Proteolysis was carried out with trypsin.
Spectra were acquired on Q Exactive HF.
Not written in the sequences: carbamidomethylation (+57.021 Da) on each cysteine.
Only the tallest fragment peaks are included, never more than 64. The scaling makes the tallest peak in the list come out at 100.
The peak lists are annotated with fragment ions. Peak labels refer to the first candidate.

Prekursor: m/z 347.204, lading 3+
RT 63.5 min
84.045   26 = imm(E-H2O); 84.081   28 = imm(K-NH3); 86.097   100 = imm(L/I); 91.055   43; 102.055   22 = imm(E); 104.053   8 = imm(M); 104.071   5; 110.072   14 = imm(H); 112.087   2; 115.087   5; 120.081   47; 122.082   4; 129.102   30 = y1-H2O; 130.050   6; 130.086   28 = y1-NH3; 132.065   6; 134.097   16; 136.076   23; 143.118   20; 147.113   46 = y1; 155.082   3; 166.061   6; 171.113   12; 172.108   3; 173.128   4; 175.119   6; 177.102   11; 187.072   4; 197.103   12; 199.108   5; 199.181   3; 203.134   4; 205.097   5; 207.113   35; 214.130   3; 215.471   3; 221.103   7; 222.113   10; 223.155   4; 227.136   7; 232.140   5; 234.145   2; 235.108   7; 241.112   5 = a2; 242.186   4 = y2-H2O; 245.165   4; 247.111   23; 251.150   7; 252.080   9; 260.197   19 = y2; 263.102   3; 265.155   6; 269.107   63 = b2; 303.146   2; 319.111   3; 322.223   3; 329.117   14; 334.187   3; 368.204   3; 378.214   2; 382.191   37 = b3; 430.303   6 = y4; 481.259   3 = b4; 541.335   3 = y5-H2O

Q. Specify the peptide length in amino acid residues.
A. The peptide has 9 residues.

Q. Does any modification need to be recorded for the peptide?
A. None.

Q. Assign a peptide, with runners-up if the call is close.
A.
* MHIVEGLIK	0.99

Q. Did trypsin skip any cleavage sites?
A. No site was missed.